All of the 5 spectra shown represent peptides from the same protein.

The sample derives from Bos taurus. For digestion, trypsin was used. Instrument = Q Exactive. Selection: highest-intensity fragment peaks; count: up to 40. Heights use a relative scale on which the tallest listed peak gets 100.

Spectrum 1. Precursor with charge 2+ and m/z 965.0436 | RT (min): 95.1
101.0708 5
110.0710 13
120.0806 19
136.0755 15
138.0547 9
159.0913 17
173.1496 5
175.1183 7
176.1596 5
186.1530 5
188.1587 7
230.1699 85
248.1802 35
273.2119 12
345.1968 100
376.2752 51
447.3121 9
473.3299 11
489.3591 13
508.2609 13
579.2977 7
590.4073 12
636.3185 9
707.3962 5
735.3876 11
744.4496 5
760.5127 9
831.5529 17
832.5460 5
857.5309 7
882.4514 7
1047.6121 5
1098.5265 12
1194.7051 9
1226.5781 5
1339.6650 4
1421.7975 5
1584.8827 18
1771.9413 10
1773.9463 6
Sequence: [+229.1629]-N[+0.9840]YAGVFTDAGLTLK[+229.1629]
Posterior probability: 0.99
Alternatives: -
What each peak is: y1 = 376.2752 | y2 = 489.3591 | y3 = 590.4073 | y5 = 760.5127 | y6 = 831.5529 | y13 = 1584.8827 | b1 = 345.1968 | b2 = 508.2609 | b3 = 579.2977 | b4 = 636.3185 | b5 = 735.3876 | b6 = 882.4514 | b8 = 1098.5265 | b10 = 1226.5781 | b11 = 1339.6650 | a5 = 707.3962 | F immonium = 120.0806 | Y immonium = 136.0755 | tag ion = 230.1699

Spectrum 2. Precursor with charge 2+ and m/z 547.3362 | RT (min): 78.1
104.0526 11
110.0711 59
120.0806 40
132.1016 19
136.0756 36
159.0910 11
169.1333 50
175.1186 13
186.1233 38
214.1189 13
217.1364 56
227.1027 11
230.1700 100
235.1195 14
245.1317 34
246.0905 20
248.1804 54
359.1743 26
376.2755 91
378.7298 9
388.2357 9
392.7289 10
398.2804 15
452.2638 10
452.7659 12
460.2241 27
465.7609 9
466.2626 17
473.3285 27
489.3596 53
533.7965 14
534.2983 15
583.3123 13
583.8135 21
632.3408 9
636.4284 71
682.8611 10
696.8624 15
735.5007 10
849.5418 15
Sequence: LMNVFLK[+229.1629]
Posterior probability: 0.98
Alternatives: -
What each peak is: y1 = 376.2755 | y2 = 489.3596 | y3 = 636.4284 | y4 = 735.5007 | y5 = 849.5418 | b2 = 245.1317 | b3 = 359.1743 | a2 = 217.1364 | M immonium = 104.0526 | F immonium = 120.0806 | tag ion = 230.1700

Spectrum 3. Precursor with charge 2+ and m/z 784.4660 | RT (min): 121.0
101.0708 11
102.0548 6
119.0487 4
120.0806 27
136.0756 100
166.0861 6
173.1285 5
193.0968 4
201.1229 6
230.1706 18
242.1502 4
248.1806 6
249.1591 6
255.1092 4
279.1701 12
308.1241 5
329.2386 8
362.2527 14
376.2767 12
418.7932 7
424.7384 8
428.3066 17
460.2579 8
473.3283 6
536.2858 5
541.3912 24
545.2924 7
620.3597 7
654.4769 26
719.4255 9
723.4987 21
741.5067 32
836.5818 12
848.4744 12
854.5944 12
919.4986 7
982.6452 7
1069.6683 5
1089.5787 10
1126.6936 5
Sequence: [+229.1629]-VVLISLQSGYLF
Posterior probability: 0.99
Alternatives: -
What each peak is: y1 = 166.0861 | y2 = 279.1701 | b1 = 329.2386 | b2 = 428.3066 | b3 = 541.3912 | b4 = 654.4769 | b5 = 741.5067 | b6 = 854.5944 | b7 = 982.6452 | b9 = 1126.6936 | b5-H2O = 723.4987 | b6-H2O = 836.5818 | internal IS-CO = 173.1285 | internal IS = 201.1229 | internal LQ = 242.1502 | internal SGY = 308.1241 | Q immonium = 101.0708 | F immonium = 120.0806 | Y immonium = 136.0756 | tag ion = 230.1706

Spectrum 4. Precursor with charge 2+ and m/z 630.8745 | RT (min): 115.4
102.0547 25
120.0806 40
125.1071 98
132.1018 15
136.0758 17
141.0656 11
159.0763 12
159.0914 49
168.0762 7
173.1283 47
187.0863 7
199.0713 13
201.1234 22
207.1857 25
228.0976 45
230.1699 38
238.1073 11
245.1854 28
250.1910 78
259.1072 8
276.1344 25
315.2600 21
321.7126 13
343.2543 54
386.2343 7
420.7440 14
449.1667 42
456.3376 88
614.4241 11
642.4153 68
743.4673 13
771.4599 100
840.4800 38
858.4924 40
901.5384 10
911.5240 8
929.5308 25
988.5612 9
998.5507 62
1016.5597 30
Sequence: [+229.1629]-ILWESASLL
Posterior probability: 0.99
Alternatives: -
What each peak is: y1 = 132.1018 | y2 = 245.1854 | b1 = 343.2543 | b2 = 456.3376 | b3 = 642.4153 | b4 = 771.4599 | b5 = 858.4924 | b6 = 929.5308 | b7 = 1016.5597 | b5-H2O = 840.4800 | b6-H2O = 911.5240 | b7-H2O = 998.5507 | a1 = 315.2600 | a3 = 614.4241 | a4 = 743.4673 | a6 = 901.5384 | a7 = 988.5612 | internal SA-H2O = 141.0656 | internal SA = 159.0763 | internal SL-CO = 173.1283 | internal SL = 201.1234 | E immonium = 102.0547 | W immonium = 159.0914 | tag ion = 230.1699

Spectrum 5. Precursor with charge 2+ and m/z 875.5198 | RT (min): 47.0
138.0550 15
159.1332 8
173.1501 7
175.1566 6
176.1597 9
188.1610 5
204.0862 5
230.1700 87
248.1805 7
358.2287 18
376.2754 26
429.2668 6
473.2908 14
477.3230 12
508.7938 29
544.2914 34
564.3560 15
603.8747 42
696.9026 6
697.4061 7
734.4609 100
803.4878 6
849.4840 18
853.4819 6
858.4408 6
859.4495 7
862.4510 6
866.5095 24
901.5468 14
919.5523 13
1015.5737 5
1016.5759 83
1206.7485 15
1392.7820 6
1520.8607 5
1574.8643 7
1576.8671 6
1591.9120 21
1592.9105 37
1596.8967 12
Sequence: [+229.1629]-QADK[+229.1629]N[+0.9840]GISTK[+229.1629]
Posterior probability: 0.99
Alternatives: -
What each peak is: y1 = 376.2754 | y2 = 477.3230 | y3 = 564.3560 | y5 = 734.4609 | y6 = 849.4840 | y7 = 1206.7485 | y7^2 = 603.8747 | y9^2 = 696.9026 | b1 = 358.2287 | b2 = 429.2668 | b3 = 544.2914 | b4 = 901.5468 | b5 = 1016.5759 | b5^2 = 508.7938 | prec-H2O^2 = 866.5095 | internal DK[+229.1629] = 473.2908 | tag ion = 230.1700 | y9^2 M+1 = 697.4061

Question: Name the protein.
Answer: Complement C3 (C3, Q2UVX4).